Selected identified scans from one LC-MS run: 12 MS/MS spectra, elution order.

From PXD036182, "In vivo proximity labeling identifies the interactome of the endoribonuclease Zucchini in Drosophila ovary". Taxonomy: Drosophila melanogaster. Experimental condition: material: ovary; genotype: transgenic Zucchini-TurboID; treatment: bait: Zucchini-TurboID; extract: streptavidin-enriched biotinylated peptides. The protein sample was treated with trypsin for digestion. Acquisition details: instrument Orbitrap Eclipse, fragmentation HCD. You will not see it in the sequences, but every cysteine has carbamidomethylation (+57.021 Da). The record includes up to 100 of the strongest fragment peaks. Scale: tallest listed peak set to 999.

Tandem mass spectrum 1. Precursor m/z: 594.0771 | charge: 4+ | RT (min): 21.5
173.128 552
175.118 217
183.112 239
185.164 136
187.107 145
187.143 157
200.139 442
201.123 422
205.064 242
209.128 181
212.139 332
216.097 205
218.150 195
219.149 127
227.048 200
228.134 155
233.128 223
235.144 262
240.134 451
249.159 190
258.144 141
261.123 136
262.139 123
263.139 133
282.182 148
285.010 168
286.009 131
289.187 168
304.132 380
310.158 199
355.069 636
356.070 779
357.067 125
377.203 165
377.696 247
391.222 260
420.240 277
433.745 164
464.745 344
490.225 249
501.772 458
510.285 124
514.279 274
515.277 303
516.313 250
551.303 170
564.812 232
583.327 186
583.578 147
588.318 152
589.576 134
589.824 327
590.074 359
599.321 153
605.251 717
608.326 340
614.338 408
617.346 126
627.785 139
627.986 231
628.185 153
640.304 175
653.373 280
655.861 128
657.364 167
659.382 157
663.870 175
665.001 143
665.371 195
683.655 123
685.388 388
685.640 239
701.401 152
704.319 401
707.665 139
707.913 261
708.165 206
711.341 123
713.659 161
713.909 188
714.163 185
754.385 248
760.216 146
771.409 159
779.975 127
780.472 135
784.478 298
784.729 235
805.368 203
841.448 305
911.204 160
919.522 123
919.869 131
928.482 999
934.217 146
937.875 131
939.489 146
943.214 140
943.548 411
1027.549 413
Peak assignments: 218.150 y2, 289.187 y3, 516.313 y5, 653.373 y6, 841.448 y8, 928.482 y9, 464.745 y9(2+), 1027.549 y10, 514.279 y10(2+), 614.338 y12(2+), 663.870 y13(2+), 228.134 b2, 771.409 b7, 201.123 y2-17, 754.385 b7-17, 377.203 b7-18(2+), 377.696 b7-17(2+), 433.745 b8-18(2+), 515.277 b9-18(2+), 564.812 b10-18(2+), 608.326 b11-18(2+), 200.139 a2, 589.576 precursor-18(4+), 589.824 precursor-17(4+), 590.074 precursor-17(4+) isotope
Assignment: QVGRKSDIYVSLVSSTHQVAAK
Certainty: 99%
Close rivals: -
Modifications: none | Calculated monoisotopic mass: 2372.2812 Da | Stretches of unproven order: Q1-V2, G3-D7, I8-Y9, S11-L12, S15-T16, Q18-V19, A21-K22

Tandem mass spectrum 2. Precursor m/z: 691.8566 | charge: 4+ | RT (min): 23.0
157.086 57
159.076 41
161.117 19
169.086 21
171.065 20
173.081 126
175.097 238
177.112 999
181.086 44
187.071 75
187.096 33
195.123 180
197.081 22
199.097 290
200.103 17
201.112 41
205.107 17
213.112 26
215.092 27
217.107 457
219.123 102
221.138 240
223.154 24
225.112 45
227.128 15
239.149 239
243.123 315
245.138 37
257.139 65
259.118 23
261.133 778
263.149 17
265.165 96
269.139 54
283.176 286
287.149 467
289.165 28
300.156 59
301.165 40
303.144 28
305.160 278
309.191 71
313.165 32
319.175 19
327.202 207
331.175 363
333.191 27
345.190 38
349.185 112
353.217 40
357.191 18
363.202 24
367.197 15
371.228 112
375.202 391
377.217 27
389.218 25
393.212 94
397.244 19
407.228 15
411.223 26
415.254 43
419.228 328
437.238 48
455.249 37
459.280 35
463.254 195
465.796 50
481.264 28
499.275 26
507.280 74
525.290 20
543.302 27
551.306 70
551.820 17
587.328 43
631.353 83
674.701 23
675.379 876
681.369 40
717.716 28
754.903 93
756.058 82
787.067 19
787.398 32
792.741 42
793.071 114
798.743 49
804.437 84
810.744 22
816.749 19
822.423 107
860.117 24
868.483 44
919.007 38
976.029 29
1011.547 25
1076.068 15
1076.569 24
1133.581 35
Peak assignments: 465.796 y8(2+), 551.820 y10(2+), 681.369 y12(2+), 754.903 y13(2+), 804.437 y14(2+), 868.483 y15(2+), 919.007 y16(2+), 976.029 y17(2+), 1011.547 y18(2+), 674.701 y18(3+), 1076.068 y19(2+), 717.716 y19(3+), 1133.581 y20(2+), 756.058 y20(3+), 798.743 y21(3+), 822.423 y22(3+), 860.117 y23(3+), 187.071 b2, 300.156 b3, 543.302 y10-17(2+), 159.076 a2, 1076.569 y19(2+) isotope
Assignment: GELAQDEANTKVFCVGDKSRAILSR
Certainty: 90%
Close rivals: -
Modifications: only the fixed ones | Calculated monoisotopic mass: 2763.3974 Da | Stretches of unproven order: G1-E2, C14-V15, G16-D17, K18-R25

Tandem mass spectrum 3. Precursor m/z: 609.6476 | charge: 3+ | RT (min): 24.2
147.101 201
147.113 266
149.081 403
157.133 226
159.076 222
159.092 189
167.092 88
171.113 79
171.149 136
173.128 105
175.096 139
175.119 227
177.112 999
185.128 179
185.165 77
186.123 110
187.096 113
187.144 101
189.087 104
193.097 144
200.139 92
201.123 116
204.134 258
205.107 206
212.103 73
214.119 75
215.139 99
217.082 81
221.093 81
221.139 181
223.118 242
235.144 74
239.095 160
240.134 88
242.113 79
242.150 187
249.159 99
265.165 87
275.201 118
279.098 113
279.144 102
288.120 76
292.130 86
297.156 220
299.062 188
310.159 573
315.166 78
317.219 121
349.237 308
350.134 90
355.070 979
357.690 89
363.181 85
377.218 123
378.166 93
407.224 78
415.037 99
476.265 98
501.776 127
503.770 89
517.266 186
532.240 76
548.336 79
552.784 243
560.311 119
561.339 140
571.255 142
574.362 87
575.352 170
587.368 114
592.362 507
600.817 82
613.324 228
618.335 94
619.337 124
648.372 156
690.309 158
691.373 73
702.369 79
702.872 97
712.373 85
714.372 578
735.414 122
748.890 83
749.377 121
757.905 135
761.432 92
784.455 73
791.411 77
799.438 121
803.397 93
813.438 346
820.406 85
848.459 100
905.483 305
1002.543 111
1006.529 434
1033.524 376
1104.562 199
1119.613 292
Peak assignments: 147.113 y1, 575.352 y6, 761.432 y7, 848.459 y8, 905.483 y9, 1006.529 y10, 503.770 y10(2+), 1119.613 y11, 560.311 y11(2+), 691.373 y13(2+), 748.890 y14(2+), 159.076 b2, 200.139 y2-18, 201.123 y2-17, 242.113 b3-18, 690.309 b7-18, 803.397 b8-18, 159.092 Imm-W
Assignment: TGTADYVITGSWSAKAAK
Certainty: 99%
Close rivals: -
Modifications: none | Calculated monoisotopic mass: 1825.9210 Da | Stretches of unproven order: T1-G2, T3-A4, Y6-V7, S13-A17

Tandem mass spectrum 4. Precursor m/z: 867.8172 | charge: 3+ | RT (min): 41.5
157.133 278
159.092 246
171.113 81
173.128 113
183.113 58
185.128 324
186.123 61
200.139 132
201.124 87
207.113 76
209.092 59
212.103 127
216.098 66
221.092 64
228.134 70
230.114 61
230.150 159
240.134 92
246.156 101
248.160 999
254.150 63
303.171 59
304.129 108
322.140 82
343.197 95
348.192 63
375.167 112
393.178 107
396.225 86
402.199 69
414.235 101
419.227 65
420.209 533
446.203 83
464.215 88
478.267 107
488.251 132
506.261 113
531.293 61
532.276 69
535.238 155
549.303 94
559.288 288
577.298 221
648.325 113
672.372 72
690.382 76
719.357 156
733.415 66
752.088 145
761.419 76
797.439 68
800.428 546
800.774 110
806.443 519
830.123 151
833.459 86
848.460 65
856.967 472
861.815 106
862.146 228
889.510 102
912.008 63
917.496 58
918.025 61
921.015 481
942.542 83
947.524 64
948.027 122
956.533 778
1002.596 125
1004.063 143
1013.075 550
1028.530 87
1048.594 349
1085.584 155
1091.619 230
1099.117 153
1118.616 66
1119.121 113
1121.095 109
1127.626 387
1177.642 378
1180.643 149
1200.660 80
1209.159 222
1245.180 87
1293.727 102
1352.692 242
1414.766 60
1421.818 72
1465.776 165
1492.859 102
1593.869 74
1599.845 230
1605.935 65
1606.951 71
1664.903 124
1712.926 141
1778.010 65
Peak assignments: 248.160 y2, 420.209 y4, 535.238 y5, 648.325 y6, 719.357 y7, 917.496 y9, 1414.766 y13, 1599.845 y15, 800.428 y15(2+), 1712.926 y16, 856.967 y16(2+), 921.015 y17(2+), 956.533 y18(2+), 1013.075 y19(2+), 1048.594 y20(2+), 1099.117 y21(2+), 1127.626 y22(2+), 752.088 y22(3+), 1209.159 y23(2+), 806.443 y23(3+), 830.123 y24(3+), 185.128 b2, 348.192 b3, 506.261 b5, 577.298 b6, 690.382 b7, 761.419 b8, 889.510 b9, 1002.596 b10, 1091.619 b21(2+), 1177.642 b23(2+), 230.150 y2-18, 402.199 y4-18, 848.460 y16-17(2+), 912.008 y17-18(2+), 947.524 y18-18(2+), 948.027 y18-17(2+), 1004.063 y19-18(2+), 1118.616 y22-18(2+), 1119.121 y22-17(2+), 488.251 b5-18, 559.288 b6-18, 672.372 b7-18, 157.133 a2, 478.267 a5, 549.303 a6, 861.815 precursor-18(3+), 862.146 precursor-17(3+), 171.113 internal IG, 200.139 internal AK, 212.103 internal GTA-18, 221.092 internal YG, 228.134 internal NL, 230.114 internal GTA, 304.129 internal YGT-18, 322.140 internal YGT, 343.197 internal GTAL, 393.178 internal AYGT
Assignment: LAYGTALAKIGQNNLRVVALDGDTK
Certainty: 99%
Close rivals: -
Modifications: none | Calculated monoisotopic mass: 2600.4286 Da | Stretches of unproven order: G11-Q12, N13-R16, G22-D23, T24-K25

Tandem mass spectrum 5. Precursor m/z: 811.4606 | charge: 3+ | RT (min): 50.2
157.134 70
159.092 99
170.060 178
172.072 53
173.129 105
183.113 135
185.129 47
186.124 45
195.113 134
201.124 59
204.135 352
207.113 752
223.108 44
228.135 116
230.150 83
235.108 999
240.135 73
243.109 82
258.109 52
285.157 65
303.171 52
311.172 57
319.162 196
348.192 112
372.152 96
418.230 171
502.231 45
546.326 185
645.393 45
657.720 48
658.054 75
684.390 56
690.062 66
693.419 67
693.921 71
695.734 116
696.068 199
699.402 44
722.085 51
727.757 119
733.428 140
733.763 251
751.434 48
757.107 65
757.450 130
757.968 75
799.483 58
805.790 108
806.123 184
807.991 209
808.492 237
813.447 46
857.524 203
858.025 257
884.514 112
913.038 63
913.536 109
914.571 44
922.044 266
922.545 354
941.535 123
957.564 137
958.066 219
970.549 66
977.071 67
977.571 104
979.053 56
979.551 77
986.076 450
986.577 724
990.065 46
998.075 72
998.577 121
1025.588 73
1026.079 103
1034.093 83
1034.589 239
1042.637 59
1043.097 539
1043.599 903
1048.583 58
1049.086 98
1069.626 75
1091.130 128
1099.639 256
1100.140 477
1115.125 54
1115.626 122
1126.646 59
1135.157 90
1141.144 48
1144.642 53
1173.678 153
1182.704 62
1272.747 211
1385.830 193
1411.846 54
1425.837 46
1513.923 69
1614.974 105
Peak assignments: 204.135 y2, 319.162 y3, 418.230 y4, 546.326 y5, 645.393 y6, 914.571 y8, 1042.637 y9, 1173.678 y10, 1272.747 y11, 1385.830 y12, 693.419 y12(2+), 1513.923 y13, 1614.974 y14, 807.991 y14(2+), 857.524 y15(2+), 922.044 y16(2+), 957.564 y17(2+), 986.076 y18(2+), 1043.097 y19(2+), 695.734 y19(3+), 1099.639 y20(2+), 733.428 y20(3+), 1135.157 y21(2+), 757.107 y21(3+), 235.108 b2, 348.192 b3, 1115.125 b20(2+), 186.124 y2-18, 799.483 y14-17(2+), 913.038 y16-18(2+), 913.536 y16-17(2+), 977.071 y18-18(2+), 977.571 y18-17(2+), 1034.093 y19-18(2+), 1034.589 y19-17(2+), 1091.130 y20-17(2+), 1126.646 y21-17(2+), 502.231 b5-17, 207.113 a2, 805.790 precursor-17(3+), 157.134 internal AL-28, 172.072 internal NG, 173.129 internal VT-28, 183.113 internal VT-18, 185.129 internal AL, 201.124 internal VT, 228.135 internal LN, 230.150 internal TK, 243.109 internal NGA, 258.109 internal GAE, 285.157 internal LNG, 372.152 internal NGAE, 693.921 y12(2+) isotope, 696.068 y19(3+) isotope, 733.763 y20(3+) isotope, 806.123 precursor-17(3+) isotope, 808.492 y14(2+) isotope, 858.025 y15(2+) isotope, 922.545 y16(2+) isotope, 958.066 y17(2+) isotope, 986.577 y18(2+) isotope, 1043.599 y19(2+) isotope, 1100.140 y20(2+) isotope, 1115.626 b20(2+) isotope
Assignment: YALNGAEVTKIVMQRLVKVDGK
Certainty: 99%
Close rivals: -
Modifications: none | Calculated monoisotopic mass: 2431.3621 Da | Stretches of unproven order: R15-L16, G21-K22

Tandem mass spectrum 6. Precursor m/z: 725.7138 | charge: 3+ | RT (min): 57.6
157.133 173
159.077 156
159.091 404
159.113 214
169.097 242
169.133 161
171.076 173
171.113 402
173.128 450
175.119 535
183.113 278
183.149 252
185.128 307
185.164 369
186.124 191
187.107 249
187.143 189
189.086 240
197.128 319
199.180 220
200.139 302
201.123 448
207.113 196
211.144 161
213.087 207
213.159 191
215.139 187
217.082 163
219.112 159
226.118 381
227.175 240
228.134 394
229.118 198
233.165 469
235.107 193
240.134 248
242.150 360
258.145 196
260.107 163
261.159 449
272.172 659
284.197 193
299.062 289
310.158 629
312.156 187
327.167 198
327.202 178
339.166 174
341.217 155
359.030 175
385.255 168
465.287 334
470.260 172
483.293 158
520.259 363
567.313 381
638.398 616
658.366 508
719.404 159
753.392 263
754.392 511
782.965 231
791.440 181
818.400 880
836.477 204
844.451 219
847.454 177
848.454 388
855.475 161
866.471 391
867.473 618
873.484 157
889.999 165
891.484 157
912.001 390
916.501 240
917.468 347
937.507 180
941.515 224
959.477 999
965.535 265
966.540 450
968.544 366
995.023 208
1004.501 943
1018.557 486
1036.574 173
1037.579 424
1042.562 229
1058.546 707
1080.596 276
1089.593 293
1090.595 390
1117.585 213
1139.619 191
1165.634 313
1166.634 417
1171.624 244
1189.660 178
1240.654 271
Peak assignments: 175.119 y1, 272.172 y2, 385.255 y3, 658.366 y5, 818.400 y6, 917.468 y7, 1004.501 y8, 1117.585 y9, 217.082 b2, 844.451 b8, 959.477 b9, 1058.546 b10, 1171.624 b11, 1240.654 b12-18, 189.086 a2
Assignment: SETVRSALDVLSVCCIIPR
Certainty: 99%
Close rivals: -
Modifications: only the fixed ones | Calculated monoisotopic mass: 2174.1188 Da | Stretches of unproven order: S1-E2, T3-L8, C15-I16

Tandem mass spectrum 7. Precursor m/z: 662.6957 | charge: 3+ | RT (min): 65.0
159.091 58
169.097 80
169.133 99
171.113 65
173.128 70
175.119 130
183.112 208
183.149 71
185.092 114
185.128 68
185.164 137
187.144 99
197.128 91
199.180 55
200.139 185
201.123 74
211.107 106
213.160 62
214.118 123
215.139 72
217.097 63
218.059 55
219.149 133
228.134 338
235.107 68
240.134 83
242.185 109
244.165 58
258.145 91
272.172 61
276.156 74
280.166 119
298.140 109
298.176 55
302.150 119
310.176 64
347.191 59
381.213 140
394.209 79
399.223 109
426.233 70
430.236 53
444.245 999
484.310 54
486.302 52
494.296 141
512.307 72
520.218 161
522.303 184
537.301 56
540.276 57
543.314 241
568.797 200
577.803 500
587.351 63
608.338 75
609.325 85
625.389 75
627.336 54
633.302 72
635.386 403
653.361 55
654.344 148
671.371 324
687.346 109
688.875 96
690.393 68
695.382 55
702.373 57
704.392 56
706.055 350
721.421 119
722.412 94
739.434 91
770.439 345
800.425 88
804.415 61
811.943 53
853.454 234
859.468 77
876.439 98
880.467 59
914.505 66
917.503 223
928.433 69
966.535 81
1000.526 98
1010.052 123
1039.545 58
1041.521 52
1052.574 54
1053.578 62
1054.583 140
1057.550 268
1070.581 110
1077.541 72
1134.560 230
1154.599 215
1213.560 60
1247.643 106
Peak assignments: 276.156 y2, 347.191 y3, 444.245 y4, 543.314 y5, 671.371 y6, 770.439 y7, 917.503 y8, 1077.541 y9, 1134.560 y10, 1247.643 y11, 228.134 b2, 739.434 b7, 258.145 y2-18, 426.233 y4-18, 653.361 y6-18, 654.344 y6-17, 211.107 b2-17, 394.209 b4-18, 608.338 b6-18, 609.325 b6-17, 721.421 b7-18, 722.412 b7-17, 200.139 a2, 280.166 internal PSI-18, 298.140 internal PAE, 298.176 internal PSI, 399.223 internal PSIT, 512.307 internal PSITI, 625.389 internal PSITIL
Assignment: LNPSITILGCFVQVPAEK
Certainty: 99%
Close rivals: -
Modifications: only the fixed ones | Calculated monoisotopic mass: 1985.0656 Da | Stretches of unproven order: L1-N2, P3-I7, E17-K18

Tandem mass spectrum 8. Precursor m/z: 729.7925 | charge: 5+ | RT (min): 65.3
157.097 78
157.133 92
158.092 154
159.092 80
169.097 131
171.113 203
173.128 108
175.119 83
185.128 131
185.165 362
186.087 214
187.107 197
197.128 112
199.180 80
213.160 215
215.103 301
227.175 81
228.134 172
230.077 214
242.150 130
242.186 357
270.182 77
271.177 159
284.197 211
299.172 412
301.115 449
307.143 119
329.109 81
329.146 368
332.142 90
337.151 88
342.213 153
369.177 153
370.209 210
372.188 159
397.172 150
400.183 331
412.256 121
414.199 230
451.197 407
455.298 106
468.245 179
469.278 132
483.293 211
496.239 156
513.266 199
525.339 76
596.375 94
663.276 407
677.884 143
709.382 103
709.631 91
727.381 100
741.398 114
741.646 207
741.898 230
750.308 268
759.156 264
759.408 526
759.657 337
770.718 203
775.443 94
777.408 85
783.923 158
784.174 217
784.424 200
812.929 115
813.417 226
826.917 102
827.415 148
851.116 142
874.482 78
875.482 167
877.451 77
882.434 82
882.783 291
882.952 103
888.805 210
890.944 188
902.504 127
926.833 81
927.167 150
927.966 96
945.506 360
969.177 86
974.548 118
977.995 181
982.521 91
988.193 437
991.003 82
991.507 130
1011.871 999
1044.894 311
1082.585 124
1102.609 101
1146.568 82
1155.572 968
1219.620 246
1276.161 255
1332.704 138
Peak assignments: 307.143 y2, 451.197 y4, 663.276 y6, 332.142 y6(2+), 750.308 y7, 826.917 y14(2+), 890.944 y15(2+), 991.003 y17(2+), 1155.572 y20(2+), 770.718 y20(3+), 1219.620 y21(2+), 813.417 y21(3+), 1276.161 y22(2+), 851.116 y22(3+), 1332.704 y23(2+), 888.805 y23(3+), 945.506 y25(3+), 969.177 y26(3+), 988.193 y27(3+), 1011.871 y28(3+), 1044.894 y29(3+), 1082.585 y30(3+), 215.103 b2, 329.146 b3, 400.183 b4, 513.266 b5, 882.434 y15-17(2+), 1146.568 y20-18(2+), 496.239 b5-17, 187.107 a2, 372.188 a4, 157.133 internal AL-28, 158.092 internal NA-28, 171.113 internal VA, 185.128 internal AL, 185.165 internal LV-28, 186.087 internal NA, 199.180 internal LI-28, 213.160 internal LV, 227.175 internal LI, 228.134 internal LN, 230.077 internal DN, 242.150 internal LQ, 242.186 internal LK, 284.197 internal ALV, 299.172 internal NAL, 301.115 internal DNA, 414.199 internal DNAL, 827.415 y14(2+) isotope, 991.507 y17(2+) isotope
Assignment: VDNALVAGAGLILKPTMSLQFKRLNMLSPDGSCK
Certainty: 99%
Close rivals: -
Modifications: only the fixed ones | Calculated monoisotopic mass: 3643.9252 Da | Stretches of unproven order: V1-D2, G10-L11, P15-M17, S18-L19, F21-L27, P29-D30, G31-S32, C33-K34

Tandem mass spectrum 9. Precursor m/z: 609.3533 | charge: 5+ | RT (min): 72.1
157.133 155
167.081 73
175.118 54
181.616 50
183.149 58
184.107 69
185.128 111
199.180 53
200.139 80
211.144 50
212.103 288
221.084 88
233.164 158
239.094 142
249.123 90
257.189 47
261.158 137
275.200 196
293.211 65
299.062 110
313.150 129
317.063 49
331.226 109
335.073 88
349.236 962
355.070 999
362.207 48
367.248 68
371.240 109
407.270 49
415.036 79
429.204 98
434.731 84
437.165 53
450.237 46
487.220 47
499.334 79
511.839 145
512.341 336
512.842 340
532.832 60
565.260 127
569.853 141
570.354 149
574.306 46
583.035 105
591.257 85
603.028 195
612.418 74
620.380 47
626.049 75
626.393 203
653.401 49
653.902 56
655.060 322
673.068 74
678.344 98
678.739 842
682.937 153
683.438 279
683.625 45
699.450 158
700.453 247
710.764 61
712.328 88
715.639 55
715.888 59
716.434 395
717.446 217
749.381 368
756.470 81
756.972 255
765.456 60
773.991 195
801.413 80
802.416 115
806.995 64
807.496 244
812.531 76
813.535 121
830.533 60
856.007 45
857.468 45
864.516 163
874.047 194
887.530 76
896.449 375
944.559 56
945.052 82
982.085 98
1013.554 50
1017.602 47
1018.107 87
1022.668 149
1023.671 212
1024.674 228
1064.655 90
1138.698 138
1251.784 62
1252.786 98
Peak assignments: 261.158 y2, 1064.655 y10, 532.832 y10(2+), 653.401 y12(2+), 717.446 y13(2+), 773.991 y14(2+), 830.533 y15(2+), 874.047 y16(2+), 583.035 y16(3+), 626.049 y17(3+), 982.085 y18(2+), 655.060 y18(3+), 1017.602 y19(2+), 678.739 y19(3+), 716.434 y20(3+), 765.456 y21(3+), 185.128 b2, 678.344 b6, 749.381 b7, 896.449 b8, 157.133 a2, 212.103 internal GPG, 437.165 internal SYDA, 450.237 internal AKSY, 653.902 y12(2+) isotope, 1018.107 y19(2+) isotope
Assignment: LAKSYDAFLASESLIKQIPRLLGPGLNK
Certainty: 99%
Close rivals: -
Modifications: none | Calculated monoisotopic mass: 3041.7277 Da | Stretches of unproven order: L1-A2, K3-D6, Q17-I18, P19-L26, N27-K28

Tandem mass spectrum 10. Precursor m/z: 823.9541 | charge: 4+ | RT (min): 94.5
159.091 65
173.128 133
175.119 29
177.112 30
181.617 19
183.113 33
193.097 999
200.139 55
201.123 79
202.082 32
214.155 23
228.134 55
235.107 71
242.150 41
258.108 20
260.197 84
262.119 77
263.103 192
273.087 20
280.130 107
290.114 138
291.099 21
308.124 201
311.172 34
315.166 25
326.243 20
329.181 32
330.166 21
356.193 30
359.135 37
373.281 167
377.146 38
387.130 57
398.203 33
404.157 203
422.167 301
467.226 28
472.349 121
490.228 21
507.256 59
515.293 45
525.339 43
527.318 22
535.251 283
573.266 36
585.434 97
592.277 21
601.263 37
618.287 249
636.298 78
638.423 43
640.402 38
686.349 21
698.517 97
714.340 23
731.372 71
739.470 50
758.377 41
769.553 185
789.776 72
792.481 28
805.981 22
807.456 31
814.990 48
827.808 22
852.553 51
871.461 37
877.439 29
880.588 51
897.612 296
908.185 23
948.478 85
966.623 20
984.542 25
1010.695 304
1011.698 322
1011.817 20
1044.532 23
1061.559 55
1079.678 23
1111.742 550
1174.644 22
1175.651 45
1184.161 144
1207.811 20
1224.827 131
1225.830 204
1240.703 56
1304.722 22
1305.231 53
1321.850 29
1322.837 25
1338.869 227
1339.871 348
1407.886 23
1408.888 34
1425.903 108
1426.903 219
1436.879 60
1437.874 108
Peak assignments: 175.119 y1, 515.293 y4, 758.377 y6, 871.461 y7, 984.542 y8, 1184.161 y20(2+), 789.776 y20(3+), 1240.703 y21(2+), 1304.722 y22(2+), 201.123 b2, 330.166 b3, 1175.651 y20-17(2+), 183.113 b2-18, 173.128 a2, 159.091 Imm-W, 1305.231 y22(2+) isotope
Assignment: TVEQNIQLPAALLSRFDLLWLIQDKPDR
Certainty: 90%
Close rivals: -
Modifications: none | Calculated monoisotopic mass: 3291.7979 Da | Stretches of unproven order: T1-V2, Q4-I6, P9-W20, Q23-D24, K25-D27

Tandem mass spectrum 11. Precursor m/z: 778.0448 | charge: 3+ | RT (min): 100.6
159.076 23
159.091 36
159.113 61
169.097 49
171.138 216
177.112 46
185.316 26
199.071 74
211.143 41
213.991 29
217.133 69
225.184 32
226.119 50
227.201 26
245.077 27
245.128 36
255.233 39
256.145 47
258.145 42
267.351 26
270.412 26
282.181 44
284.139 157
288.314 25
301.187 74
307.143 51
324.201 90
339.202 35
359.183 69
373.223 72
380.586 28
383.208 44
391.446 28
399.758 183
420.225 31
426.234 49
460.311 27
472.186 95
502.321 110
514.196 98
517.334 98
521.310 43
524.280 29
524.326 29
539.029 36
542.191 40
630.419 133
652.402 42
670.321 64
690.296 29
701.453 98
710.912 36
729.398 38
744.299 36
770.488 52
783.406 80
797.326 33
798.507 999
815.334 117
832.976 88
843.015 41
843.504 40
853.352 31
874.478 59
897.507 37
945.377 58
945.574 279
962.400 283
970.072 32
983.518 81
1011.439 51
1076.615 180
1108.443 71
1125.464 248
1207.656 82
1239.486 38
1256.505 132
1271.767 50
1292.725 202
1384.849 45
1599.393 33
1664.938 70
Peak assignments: 460.311 y4, 517.334 y5, 630.419 y6, 701.453 y7, 798.507 y8, 399.758 y8(2+), 945.574 y9, 1076.615 y10, 1207.656 y11, 159.076 b2, 744.299 b7, 815.334 b8, 962.400 b9, 1125.464 b10, 1256.505 b11, 797.326 b8-18, 945.377 b9-17, 1108.443 b10-17, 1239.486 b11-17, 169.097 internal PA, 217.133 internal FP-28, 226.119 internal PQ, 245.128 internal FP, 258.145 internal LGS, 282.181 internal PAL, 339.202 internal PALG, 426.234 internal PALGS, 472.186 internal PQMD
Assignment: TGNPQMDAFYMMFPALGSLLK
Certainty: 99%
Close rivals: -
Modifications: none | Calculated monoisotopic mass: 2331.1102 Da | Stretches of unproven order: T1-G2, N3-D7, S18-K21
Probable second peptide in the scan: ESAPWVPFKPVLSLLSYLCK [z=3] - 307.143 y2, 420.225 y3, 670.321 b6, 783.406 y6, 983.518 y8, 1292.725 y11, 1664.938 b15

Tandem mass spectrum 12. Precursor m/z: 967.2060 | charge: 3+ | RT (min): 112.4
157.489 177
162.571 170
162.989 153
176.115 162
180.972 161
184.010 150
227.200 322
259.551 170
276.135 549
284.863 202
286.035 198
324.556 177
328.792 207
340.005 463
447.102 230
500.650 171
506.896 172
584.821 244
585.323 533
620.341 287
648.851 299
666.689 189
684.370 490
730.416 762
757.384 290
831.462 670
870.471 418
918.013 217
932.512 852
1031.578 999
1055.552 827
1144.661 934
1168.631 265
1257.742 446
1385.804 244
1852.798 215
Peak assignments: 730.416 y6, 831.462 y7, 932.512 y8, 1031.578 y9, 1144.661 y10, 1257.742 y11, 1385.804 y12, 870.471 b8, 1055.552 b11, 1168.631 b12, 276.135 internal FQ
Assignment: LPLTSQMVAGGLAGAFQIIVTTPMELLK
Certainty: 90%
Close rivals: -
Modifications: none | Calculated monoisotopic mass: 2898.5963 Da | Stretches of unproven order: L1-V8, A9-G11, A13-F16, P23-K28